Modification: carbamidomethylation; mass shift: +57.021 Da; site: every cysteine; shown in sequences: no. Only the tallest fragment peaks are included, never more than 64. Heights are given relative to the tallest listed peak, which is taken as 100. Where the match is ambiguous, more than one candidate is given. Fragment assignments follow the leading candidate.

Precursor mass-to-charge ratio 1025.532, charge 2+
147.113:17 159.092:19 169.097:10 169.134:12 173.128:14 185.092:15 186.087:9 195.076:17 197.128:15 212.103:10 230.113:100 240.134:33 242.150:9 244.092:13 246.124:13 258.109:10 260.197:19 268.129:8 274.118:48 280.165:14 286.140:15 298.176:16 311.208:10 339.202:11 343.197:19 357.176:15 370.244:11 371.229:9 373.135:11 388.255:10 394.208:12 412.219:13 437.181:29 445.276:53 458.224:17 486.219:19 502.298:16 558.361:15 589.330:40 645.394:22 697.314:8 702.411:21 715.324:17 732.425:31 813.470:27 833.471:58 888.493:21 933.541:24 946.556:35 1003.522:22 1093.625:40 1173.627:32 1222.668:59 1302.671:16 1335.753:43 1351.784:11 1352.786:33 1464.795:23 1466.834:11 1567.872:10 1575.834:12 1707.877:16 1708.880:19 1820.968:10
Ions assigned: y1 = 147.113, y2 = 260.197, y3 = 388.255, y4 = 445.276, y5 = 558.361, y6 = 645.394, y7 = 732.425, y8 = 833.471, y9 = 946.556, y10 = 1093.625, y11 = 1222.668, y12 = 1335.753, y13 = 1464.795, y15 = 1707.877, y16 = 1820.968, b2 = 230.113, b3 = 343.197, b4 = 458.224, b6 = 715.324, y3-H2O = 370.244, y3-NH3 = 371.229, y14-NH3 = 1575.834, b2-H2O = 212.103, b6-H2O = 697.314, GQ internal = 186.087, QL internal = 242.150, DQ internal = 244.092, QE internal = 258.109, QLD internal = 357.176, DQE internal = 373.135, LDQE internal = 486.219, y15 isotope = 1708.880
Peptide call: TQLDQEIEFLTSSIGQLK 0.90
PTMs: none
Elemental formula: C90H148N22O32
Calculated mass: 2049.0630 Da
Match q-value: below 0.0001
Protein: Prefoldin 5 (A0A8P4GFZ6)
Location: 18-35
Observed mass: 2049.049 Da
Order not fixed by the main ion series: T1-Q2

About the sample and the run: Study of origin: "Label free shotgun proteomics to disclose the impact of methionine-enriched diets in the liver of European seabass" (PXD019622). The biological source of the sample is Dicentrarchus labrax. The sample: material: liver; time: 85 days of feeding. Proteins were cut into peptides with trypsin. Note that the instrument was Q Exactive.